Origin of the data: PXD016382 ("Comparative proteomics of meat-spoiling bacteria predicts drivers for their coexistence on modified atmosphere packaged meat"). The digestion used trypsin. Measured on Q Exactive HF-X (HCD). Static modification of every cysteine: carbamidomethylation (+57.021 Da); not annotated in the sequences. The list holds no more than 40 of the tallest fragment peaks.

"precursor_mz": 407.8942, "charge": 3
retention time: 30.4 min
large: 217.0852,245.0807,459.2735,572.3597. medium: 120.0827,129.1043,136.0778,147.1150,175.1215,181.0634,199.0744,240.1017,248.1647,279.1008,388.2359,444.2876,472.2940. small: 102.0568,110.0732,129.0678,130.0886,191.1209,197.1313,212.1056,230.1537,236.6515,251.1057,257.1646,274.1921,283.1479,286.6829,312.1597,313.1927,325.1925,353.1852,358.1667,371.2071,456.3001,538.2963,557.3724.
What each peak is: y(1) +K 147.1150 | y(4)^2+ +PSK 230.1537 | y(1)-NH3 130.0886 | a(2) 191.1209 | F immonium 120.0827
Best hit: AFETNSLPSKK
Assignment confidence: 60%
Other candidates: none of these (prob. 40%)